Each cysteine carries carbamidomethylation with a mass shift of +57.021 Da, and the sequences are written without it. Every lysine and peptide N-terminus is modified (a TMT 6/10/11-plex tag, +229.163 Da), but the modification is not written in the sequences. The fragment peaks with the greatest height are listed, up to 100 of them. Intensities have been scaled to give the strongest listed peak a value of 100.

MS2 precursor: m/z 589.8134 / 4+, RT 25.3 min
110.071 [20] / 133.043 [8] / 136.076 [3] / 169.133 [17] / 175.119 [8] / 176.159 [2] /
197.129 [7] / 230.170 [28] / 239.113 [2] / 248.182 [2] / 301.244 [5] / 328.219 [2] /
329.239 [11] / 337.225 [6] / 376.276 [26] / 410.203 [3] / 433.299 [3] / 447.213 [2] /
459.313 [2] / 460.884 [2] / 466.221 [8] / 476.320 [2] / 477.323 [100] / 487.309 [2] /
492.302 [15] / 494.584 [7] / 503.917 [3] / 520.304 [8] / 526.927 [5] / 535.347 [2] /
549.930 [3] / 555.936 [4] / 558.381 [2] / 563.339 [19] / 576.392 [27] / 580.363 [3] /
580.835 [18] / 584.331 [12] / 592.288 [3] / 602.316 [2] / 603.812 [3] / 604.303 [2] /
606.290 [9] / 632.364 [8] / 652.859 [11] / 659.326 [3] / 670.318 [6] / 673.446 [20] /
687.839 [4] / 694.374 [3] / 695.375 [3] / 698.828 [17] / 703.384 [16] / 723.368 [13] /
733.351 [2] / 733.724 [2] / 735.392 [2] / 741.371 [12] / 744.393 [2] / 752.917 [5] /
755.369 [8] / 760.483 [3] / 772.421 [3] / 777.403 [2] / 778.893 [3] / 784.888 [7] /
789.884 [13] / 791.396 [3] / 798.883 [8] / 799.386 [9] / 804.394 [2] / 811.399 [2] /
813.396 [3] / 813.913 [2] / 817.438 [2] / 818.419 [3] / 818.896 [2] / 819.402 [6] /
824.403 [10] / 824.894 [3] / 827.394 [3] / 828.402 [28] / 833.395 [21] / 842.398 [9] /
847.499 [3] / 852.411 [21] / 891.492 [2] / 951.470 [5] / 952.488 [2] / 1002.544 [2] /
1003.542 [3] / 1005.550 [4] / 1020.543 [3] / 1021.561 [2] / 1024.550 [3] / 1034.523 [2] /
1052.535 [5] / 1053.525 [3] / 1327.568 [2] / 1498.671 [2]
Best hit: no reliable match
Measured neutral mass: 2355.224 Da

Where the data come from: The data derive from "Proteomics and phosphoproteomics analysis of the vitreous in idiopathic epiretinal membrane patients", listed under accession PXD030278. Sample: Homo sapiens. Experimental condition: material: vitreous humor. Digestion of the proteins employed trypsin. Recorded with HCD fragmentation (instrument: Orbitrap Exploris 480).